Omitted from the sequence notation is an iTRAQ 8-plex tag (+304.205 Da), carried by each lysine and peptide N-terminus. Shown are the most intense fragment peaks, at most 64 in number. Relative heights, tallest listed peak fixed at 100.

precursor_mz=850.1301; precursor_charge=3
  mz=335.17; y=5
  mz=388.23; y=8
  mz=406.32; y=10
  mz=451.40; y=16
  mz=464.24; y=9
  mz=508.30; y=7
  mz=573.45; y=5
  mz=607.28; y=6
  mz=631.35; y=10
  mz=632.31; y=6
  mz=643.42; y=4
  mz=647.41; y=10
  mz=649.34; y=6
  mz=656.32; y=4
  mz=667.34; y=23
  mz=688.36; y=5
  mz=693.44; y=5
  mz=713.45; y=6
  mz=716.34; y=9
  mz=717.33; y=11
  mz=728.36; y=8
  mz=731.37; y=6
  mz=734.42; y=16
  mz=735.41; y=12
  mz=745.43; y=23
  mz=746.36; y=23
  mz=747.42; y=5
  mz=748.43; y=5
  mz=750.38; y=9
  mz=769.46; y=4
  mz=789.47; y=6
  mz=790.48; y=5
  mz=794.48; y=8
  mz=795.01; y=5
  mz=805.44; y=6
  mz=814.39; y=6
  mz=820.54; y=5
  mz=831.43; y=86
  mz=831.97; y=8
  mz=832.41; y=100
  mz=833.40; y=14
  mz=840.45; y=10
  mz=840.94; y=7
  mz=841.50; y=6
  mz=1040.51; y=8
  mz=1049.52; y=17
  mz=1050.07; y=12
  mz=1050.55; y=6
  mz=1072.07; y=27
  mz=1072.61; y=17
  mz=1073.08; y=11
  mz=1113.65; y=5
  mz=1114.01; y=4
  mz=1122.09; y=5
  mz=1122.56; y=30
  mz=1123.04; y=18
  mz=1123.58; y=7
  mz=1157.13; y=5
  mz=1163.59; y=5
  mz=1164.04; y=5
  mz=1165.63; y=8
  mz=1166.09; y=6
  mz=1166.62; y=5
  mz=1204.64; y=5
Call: TPEVDDEALEKFDK (prob. 90%)
PTMs: only the fixed ones
Precursor error: -5.9 ppm
Explained intensity: 12%
Cleavages seen: 4 of 13
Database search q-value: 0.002
Protein match: Beta-lactoglobulin (LGB, P02754)
Protein positions: 141-154
Taxon: Bos taurus
Stretches of unproven order: P2-V4, E7-D13
Fragment assignments: b1 = 406.32, y1 = 451.40, b4 = 731.37, y8 2+ = 794.48, b13-H2O 2+ = 1040.51, b13 2+ = 1049.52, y13 2+ = 1072.07

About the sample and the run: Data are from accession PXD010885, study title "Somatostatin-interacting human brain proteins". The sample derives from Homo sapiens. Sample details: material: brain frontal lobe extract; clinical group: non-dementia postmortem; extract: streptavidin affinity capture eluate with biotinylated somatostatin peptide baits; mixed baits: SST28, SST14, SST14Δ7–10 control. The enzyme used for digestion was trypsin. Fragmentation: CID; instrument: Orbitrap Fusion ETD. Low-resolution MS/MS; allow 0.5 m/z on fragment masses.